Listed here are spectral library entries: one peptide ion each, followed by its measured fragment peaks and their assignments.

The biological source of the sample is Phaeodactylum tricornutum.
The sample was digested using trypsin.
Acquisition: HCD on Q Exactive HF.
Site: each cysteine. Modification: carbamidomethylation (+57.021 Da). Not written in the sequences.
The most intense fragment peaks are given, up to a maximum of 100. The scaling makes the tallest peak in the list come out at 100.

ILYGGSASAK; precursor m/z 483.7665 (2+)
101.072 (5) 102.055 (6)
103.055 (4) 108.800 (3)
110.072 (56) 112.086 (3)
119.986 (3) 120.081 (91)
127.086 (3) 129.066 (3)
129.102 (46)(y1-H2O) 130.086 (20)(y1-NH3)
136.076 (67)(imm(Y)) 143.118 (4)
147.113 (29)(y1) 153.065 (3)
155.081 (11) 158.092 (5)
159.075 (4) 162.091 (6)
164.118 (7) 165.253 (3)
169.097 (3) 171.075 (3)
173.128 (5) 173.262 (3)
175.119 (26) 186.123 (4)
199.181 (100)(a2) 204.134 (32)
207.112 (17) 209.140 (42)
218.150 (14)(y2) 219.113 (4)
221.091 (4) 227.176 (21)(b2)
235.073 (6) 237.135 (21)
244.166 (3) 246.125 (3)
247.107 (11) 249.160 (7)
255.110 (5) 258.141 (6)
261.395 (3) 273.120 (3)(internal GGSA)
288.201 (15) 300.133 (3)
302.190 (5) 305.182 (26)(y3)
317.193 (3) 319.161 (5)
320.124 (4) 324.130 (3)
364.130 (3) 372.184 (5)
374.236 (3) 376.218 (12)(y4)
390.195 (18) 391.157 (3)
417.243 (10) 418.172 (3)
427.206 (4) 463.253 (4)(y5)
489.265 (17) 514.673 (3)
520.272 (6)(y6) 540.286 (5)
576.241 (3) 577.295 (48)(y7)
588.333 (14) 722.344 (5)(y8-H2O)
732.386 (32) 740.357 (74)(y8)
742.353 (7) 758.405 (5)
831.447 (7) 840.028 (4)
853.441 (6)(y9)
Match confidence: 0.99

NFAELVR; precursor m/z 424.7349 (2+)
101.060 (3) 102.055 (9)(imm(E))
102.092 (3) 103.054 (3)
109.065 (3) 110.072 (2)
112.087 (2)(imm(R-NH3)) 113.060 (2)
115.076 (2) 115.086 (2)
116.070 (2) 120.081 (100)(imm(F))
123.080 (4) 126.056 (2)
128.107 (2) 129.102 (33)
130.065 (11) 130.086 (27)
136.075 (10) 139.076 (2)
139.086 (2) 141.102 (2)
143.118 (8) 147.113 (43)
155.118 (2) 158.092 (6)(y1-NH3)
159.091 (6) 167.068 (2)
167.082 (26) 170.060 (2)
172.076 (3) 173.128 (12)
175.086 (7) 175.119 (33)(y1)
178.049 (7) 185.164 (3)
191.118 (10) 195.076 (36)
196.061 (13) 197.128 (3)
199.180 (10) 200.140 (8)
201.086 (4) 201.105 (2)
201.123 (8) 213.087 (9)
215.013 (2) 217.098 (14)
219.112 (2) 227.175 (8)
229.096 (8) 234.123 (29)(a2)
245.092 (3)(b2-NH3) 256.410 (2)
257.159 (7)(y2-NH3) 259.074 (34)
260.196 (14) 261.159 (2)
262.118 (3)(b2) 267.132 (3)
271.109 (2) 273.123 (13)
274.118 (6) 274.186 (6)(y2)
280.165 (8) 296.197 (10)
299.103 (4) 302.176 (3)
308.160 (4) 314.173 (4)(internal AEL)
314.207 (7) 317.220 (2)
319.158 (2) 323.183 (3)
328.721 (2) 337.162 (3)
344.166 (6) 346.246 (13)
347.228 (34) 367.170 (3)
370.244 (2)(y3-NH3) 372.159 (9)
384.233 (2) 387.270 (11)(y3)
388.268 (2) 407.167 (2)
407.703 (2) 421.246 (2)
445.313 (15) 460.313 (16)
498.300 (4)(y4-H2O) 516.309 (20)(y4)
517.325 (3) 573.399 (16)
574.395 (6) 587.257 (3)
587.352 (43)(y5) 734.422 (3)(y6)
744.399 (9) 758.025 (2)
Match confidence: 0.99

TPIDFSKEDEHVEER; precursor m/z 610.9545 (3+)
101.071 (8) 102.055 (14)(imm(E))
110.071 (24)(imm(H)) 120.081 (31)(imm(F))
126.055 (7) 127.087 (14)
129.102 (100) 130.086 (24)
136.076 (52) 147.113 (42)
155.081 (6) 157.133 (6)
158.092 (13)(y1-NH3) 167.056 (8)
171.077 (7) 171.112 (34)(a2)
173.129 (19) 175.119 (64)(y1)
183.113 (6) 183.149 (40)
185.092 (6) 185.165 (7)
187.107 (6) 187.144 (22)
189.087 (22) 190.053 (25)
197.128 (5) 199.072 (5)
199.108 (19)(b2) 201.123 (13)
202.082 (18) 211.145 (6)
213.088 (13) 215.139 (13)
216.134 (8) 217.082 (15)
218.149 (6) 219.114 (13)
223.107 (72) 229.119 (6)
230.081 (7) 235.105 (28)
239.095 (21) 240.133 (6)
245.125 (6) 246.126 (6)
251.102 (37) 279.098 (7)
285.010 (15) 299.061 (22)
302.186 (6) 303.144 (6)
304.161 (29)(y2) 326.172 (14)
329.185 (6) 332.192 (26)
341.218 (41) 354.174 (7)
355.069 (72) 357.067 (7)
366.129 (56) 413.213 (6)
419.000 (6) 430.242 (61)
433.204 (17)(y3) 440.209 (7)
447.222 (17) 529.314 (25)
532.275 (14)(y4) 546.236 (19)
549.743 (5) 559.312 (7)
560.308 (15) 577.275 (6)(y14^3+)
582.260 (5) 585.772 (5)(y9^2+)
586.271 (5)(y9^2+ 13C) 592.331 (14)
593.316 (7) 603.258 (6)
629.792 (12) 642.396 (16)
656.365 (21) 657.361 (26)
669.334 (19)(y5) 716.374 (6)
743.441 (7) 750.341 (6)
753.416 (27) 754.412 (48)
760.338 (14)(y12^2+) 798.380 (20)(y6)
816.880 (6)(y13^2+) 817.375 (14)
818.367 (7) 899.481 (5)
913.403 (21)(y7) 915.418 (7)
916.405 (7) 1042.452 (21)(y8)
Match confidence: 0.99

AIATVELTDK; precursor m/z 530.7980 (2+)
100.076 (2) 101.072 (2)
102.055 (7)(imm(E)) 110.071 (2)
112.087 (2) 115.087 (2)
116.070 (2) 120.081 (8)
127.087 (2) 128.107 (12)
129.066 (5) 129.102 (17)(y1-H2O)
130.086 (10)(y1-NH3) 131.081 (7)
136.076 (25) 141.065 (1)
145.097 (4)(internal AT-CO) 147.113 (20)(y1)
155.081 (4)(internal AT-H2O) 157.096 (2)
157.111 (1) 157.134 (100)(a2)
158.092 (5) 159.076 (6)
169.133 (7) 171.112 (5)
173.092 (7)(internal AT) 173.128 (23)(internal TV-CO)
175.119 (16) 183.112 (6)(internal TV-H2O)
185.128 (35)(b2) 187.070 (2)
197.129 (12)(internal LT-H2O) 199.072 (2)(internal TD-H2O)
199.108 (2) 201.087 (2)
201.123 (11)(internal TV) 210.008 (2)
211.144 (2) 215.139 (19)(internal LT)
217.082 (2)(internal TD) 225.123 (2)(internal EL-H2O)
226.118 (5) 226.155 (2)
229.118 (10)(internal VE) 242.151 (2)
243.133 (11)(internal EL) 244.093 (2)
244.130 (6)(y2-H2O) 244.165 (4)
254.150 (16) 255.149 (5)
256.165 (4)(b3) 258.144 (1)
262.139 (33)(y2) 272.163 (2)
275.171 (1) 283.143 (6)
288.204 (2) 303.177 (6)
312.155 (22)(internal TVE-H2O) 318.143 (2)
326.169 (2) 330.165 (14)(internal TVE)
339.202 (2)(b4-H2O) 342.202 (4)(internal VEL)
361.206 (4) 363.188 (20)(y3)
373.208 (4) 383.192 (2)
401.206 (10)(internal ATVE) 425.239 (2)
440.250 (2) 441.193 (2)
458.261 (59)(y4-H2O) 476.270 (15)(y4)
496.275 (2) 514.287 (1)
516.297 (2) 517.285 (2)
544.323 (2) 571.343 (2)
587.303 (4)(y5-H2O) 605.318 (13)(y5)
657.408 (2) 658.378 (9)
659.372 (4) 672.340 (2)
672.847 (3) 678.340 (2)
704.385 (8)(y6) 769.414 (2)
774.396 (2) 787.418 (10)(y7-H2O)
789.405 (1) 805.428 (12)(y7)
858.449 (6)(y8-H2O) 859.463 (7)
876.468 (24)(y8) 960.507 (2)
Match confidence: 0.99

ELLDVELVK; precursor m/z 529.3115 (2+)
101.060 (5) 102.055 (27)(a1)
109.065 (6) 111.081 (5)
116.071 (5) 120.081 (52)
123.081 (19) 126.055 (7)
127.087 (7) 128.107 (7)
129.066 (5) 129.102 (47)(y1-H2O)
130.087 (29)(y1-NH3) 136.076 (37)
143.118 (9) 147.113 (46)(y1)
151.077 (5) 155.082 (7)
157.061 (6) 158.091 (5)
169.134 (7) 173.129 (6)
175.119 (62) 175.762 (5)
183.113 (12) 185.165 (7)
187.108 (24) 187.143 (5)
191.081 (5) 196.060 (10)
197.128 (50) 199.180 (6)
201.124 (26) 209.093 (9)
211.144 (7) 215.103 (12)
215.139 (100)(a2) 225.073 (5)
225.123 (10)(b2-H2O) 227.103 (6)
228.171 (7)(y2-H2O) 229.117 (35)
237.086 (7) 243.134 (45)(b2)
246.181 (23)(y2) 260.196 (5)
286.140 (6) 288.203 (6)
301.084 (8) 302.196 (24)
304.163 (9) 312.152 (9)
316.113 (8) 319.150 (5)
328.184 (5)(internal LDV) 338.206 (7)(b3-H2O)
342.201 (11)(internal LLD) 344.144 (45)(internal DVE)
358.158 (8) 359.266 (11)(y3)
368.229 (7) 385.256 (20)
398.604 (5) 428.287 (7)
433.207 (6) 453.237 (6)(b4-H2O)
457.229 (35)(internal LDVE) 487.297 (7)
488.305 (8)(y4) 498.337 (26)
574.330 (6) 587.371 (24)(y5)
627.378 (30) 702.403 (43)(y6)
740.458 (19) 815.486 (20)(y7)
Match confidence: 0.99

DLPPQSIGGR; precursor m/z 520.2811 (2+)
101.071 (14)(imm(Q)) 102.055 (19)
110.072 (13) 112.087 (9)(imm(R-NH3))
115.087 (9) 116.071 (10)
120.081 (28) 126.055 (10)
127.087 (13) 129.066 (5)
129.103 (53) 130.086 (39)
131.081 (13) 136.076 (53)
141.066 (9) 141.102 (10)
143.118 (9) 147.113 (38)
149.045 (9) 155.081 (14)
157.097 (9) 158.092 (20)(y1-NH3)
159.076 (15) 159.090 (5)
159.112 (4) 167.056 (17)
167.081 (5) 167.118 (4)
169.098 (4) 169.133 (23)
171.077 (4) 171.113 (10)
173.092 (21) 173.128 (19)
175.120 (55)(y1) 183.113 (10)
183.150 (4) 185.092 (23)
185.165 (12) 186.088 (4)
187.072 (5) 187.107 (5)
187.143 (4) 195.076 (10)
195.112 (4) 197.129 (18)
199.071 (4) 199.108 (4)
201.087 (11) 201.123 (72)(a2)
211.144 (13) 212.102 (5)
215.139 (12) 216.098 (12)
218.149 (4) 226.082 (4)
226.119 (18) 227.102 (5)
229.119 (13)(b2) 232.142 (4)(y2)
235.107 (15) 235.144 (8)
239.095 (4) 244.166 (10)
258.147 (4)(internal SIG) 262.150 (4)
268.165 (9) 272.136 (4)(y3-NH3)
289.160 (17)(y3) 294.180 (5)
298.175 (11)(a3) 299.061 (50)
300.166 (5)(y6-H2O^2+) 301.187 (4)
313.152 (4)(internal PQS) 317.192 (4)
344.976 (8) 349.185 (11)(y7-NH3^2+)
357.698 (69)(y7^2+) 402.247 (4)(y4)
406.225 (93)(y8^2+) 415.228 (11)
416.264 (4) 432.255 (4)
489.277 (45)(y5) 490.274 (11)
513.315 (36) 600.308 (10)(y6-NH3)
617.335 (26)(y6) 652.315 (9)
676.319 (5) 710.391 (5)
714.389 (100)(y7) 753.372 (8)
775.383 (5) 800.356 (4)
811.444 (30)(y8) 839.404 (5)
840.397 (19) 968.460 (5)
Match confidence: 0.99